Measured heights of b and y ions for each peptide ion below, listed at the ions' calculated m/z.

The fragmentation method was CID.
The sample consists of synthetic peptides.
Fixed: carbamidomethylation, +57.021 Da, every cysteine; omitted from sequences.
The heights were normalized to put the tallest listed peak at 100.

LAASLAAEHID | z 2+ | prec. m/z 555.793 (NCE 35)
185.128:12 = b2
247.129:11 = y2
256.166:8 = b3
343.198:11 = b4
384.188:20 = y3
428.214:13 = y8²⁺
432.732:31 = b9²⁺
456.282:34 = b5
463.733:10 = y9²⁺
489.274:16 = b10²⁺
499.251:6 = y10²⁺
513.230:22 = y4
527.319:90 = b6
584.267:60 = y5
598.356:10 = b7
655.305:100 = y6
727.398:9 = b8
768.389:24 = y7
855.421:26 = y8
864.457:48 = b9
926.458:48 = y9
977.541:5 = b10
997.495:5 = y10

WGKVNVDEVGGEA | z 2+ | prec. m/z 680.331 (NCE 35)
219.098:2 = y2
244.108:9 = b2
276.119:3 = y3
333.140:12 = y4
372.203:7 = b3
400.208:1 = b7²⁺
432.209:17 = y5
464.730:2 = b8²⁺
471.271:14 = b4
514.264:3 = b9²⁺
542.775:3 = b10²⁺
558.780:3 = y11²⁺
561.251:7 = y6
571.285:9 = b11²⁺
585.314:14 = b5
587.291:21 = y12²⁺
635.807:100 = b12²⁺
684.383:7 = b6
775.347:8 = y8
799.410:19 = b7
889.390:8 = y9
928.452:26 = b8
988.458:5 = y10
1027.521:65 = b9
1084.542:15 = b10
1116.553:4 = y11
1141.564:13 = b11
1173.575:4 = y12

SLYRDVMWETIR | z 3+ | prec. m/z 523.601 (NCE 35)
175.119:7 = y1
201.123:11 = b2
259.650:1 = y4²⁺
288.203:8 = y2
318.161:8 = b5²⁺
352.690:76 = y5²⁺
364.187:2 = b3
367.695:14 = b6²⁺
389.251:50 = y3
418.210:29 = y6²⁺
433.215:65 = b7²⁺
467.744:2 = y7²⁺
518.293:34 = y4
526.255:1 = b8²⁺
590.776:49 = b9²⁺
603.308:6 = y9²⁺
635.315:4 = b5
641.300:10 = b10²⁺
684.840:100 = y10²⁺
697.842:3 = b11²⁺
704.373:94 = y5
734.383:44 = b6
741.382:2 = y11²⁺
835.413:14 = y6
865.424:64 = b7
1051.503:4 = b8

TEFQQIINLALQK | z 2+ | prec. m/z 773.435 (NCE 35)
231.098:4 = b2
275.171:8 = y2
343.713:2 = y6²⁺
378.166:6 = b3
388.255:37 = y3
400.255:1 = y7²⁺
456.797:2 = y8²⁺
459.293:42 = y4
506.225:17 = b4
520.827:3 = y9²⁺
572.377:21 = y5
584.856:7 = y10²⁺
634.283:18 = b5
658.390:63 = y11²⁺
686.420:74 = y6
722.912:1 = y12²⁺
747.367:53 = b6
799.504:100 = y7
860.451:32 = b7
912.588:46 = y8
974.494:11 = b8
1040.646:46 = y9
1087.578:40 = b9
1158.615:58 = b10
1168.705:16 = y10
1271.699:19 = b11
1315.773:13 = y11
1399.758:24 = b12